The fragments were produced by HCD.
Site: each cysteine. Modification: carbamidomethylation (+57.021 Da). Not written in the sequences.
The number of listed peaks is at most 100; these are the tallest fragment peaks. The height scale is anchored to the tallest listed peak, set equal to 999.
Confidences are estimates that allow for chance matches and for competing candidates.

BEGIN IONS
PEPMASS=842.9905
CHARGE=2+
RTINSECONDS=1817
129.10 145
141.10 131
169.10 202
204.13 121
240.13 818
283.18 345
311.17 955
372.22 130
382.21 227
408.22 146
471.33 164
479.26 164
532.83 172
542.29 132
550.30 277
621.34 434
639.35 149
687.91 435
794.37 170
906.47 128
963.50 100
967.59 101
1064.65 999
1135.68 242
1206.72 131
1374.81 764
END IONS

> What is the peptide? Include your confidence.
1) APAAPAAAPPAEKAPVKK (almost certain)

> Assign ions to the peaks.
{"y(1)-H2O": 129.10, "a(2)": 141.10, "b(2)": 169.10, "b(3)": 240.13, "a(4)": 283.18, "b(4)": 311.17, "b(5)": 408.22, "y(4)": 471.33, "b(6)": 479.26, "y(10)²⁺": 532.83, "b(7)": 550.30, "b(8)": 621.34, "y(14)²⁺": 687.91, "y(9)": 967.59, "y(10)": 1064.65, "y(11)": 1135.68, "y(12)": 1206.72, "y(14)": 1374.81}

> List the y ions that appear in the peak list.
y4, y9, y10, y11, y12 and y14.